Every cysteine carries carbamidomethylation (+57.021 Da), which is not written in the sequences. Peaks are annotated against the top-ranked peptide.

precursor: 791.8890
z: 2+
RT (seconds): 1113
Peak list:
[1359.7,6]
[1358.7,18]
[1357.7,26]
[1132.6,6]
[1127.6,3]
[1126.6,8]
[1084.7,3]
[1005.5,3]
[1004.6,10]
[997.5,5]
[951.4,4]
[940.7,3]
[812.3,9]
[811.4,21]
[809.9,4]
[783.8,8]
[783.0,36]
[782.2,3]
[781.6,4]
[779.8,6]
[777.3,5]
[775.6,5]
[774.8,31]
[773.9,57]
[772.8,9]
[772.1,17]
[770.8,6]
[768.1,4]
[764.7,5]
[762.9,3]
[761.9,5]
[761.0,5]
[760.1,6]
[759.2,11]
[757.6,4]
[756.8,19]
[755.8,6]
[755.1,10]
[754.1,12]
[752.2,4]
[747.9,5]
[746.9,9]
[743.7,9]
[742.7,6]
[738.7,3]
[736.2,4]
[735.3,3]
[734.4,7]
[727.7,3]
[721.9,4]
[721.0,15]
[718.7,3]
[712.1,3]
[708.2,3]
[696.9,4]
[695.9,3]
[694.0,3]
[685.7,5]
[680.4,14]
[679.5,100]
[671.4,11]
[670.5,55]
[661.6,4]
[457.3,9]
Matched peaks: 457.3 y5; 811.4 y9; 997.5 y11; 1084.7 y12; 670.5 y15++; 721.0 y16++; 756.8 y17++; 1126.6 b13; 783.0 p-H2O++; 812.3 y9 iso1; 1127.6 b13 iso1
Top hit: AATPASSGEPAADPAAAK - 0.90
Formula: C66H107N19O26
Theoretical neutral mass: 1581.7635 Da
Mass error: -0.0 ppm
Intensity explained: 26%
Bond coverage: 7 of 17
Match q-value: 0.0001
Residues the ladder does not order: P4-S6, G8-E9, P10-D13, P14-K18

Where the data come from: The sample material stems from Chlamydomonas reinhardtii. Recorded for this sample: run type: fraction series; material: whole cells; fraction: 50. Protein cleavage by trypsin. Spectra were acquired by CID fragmentation. Fragment masses are of low resolution, good to about 0.5 m/z.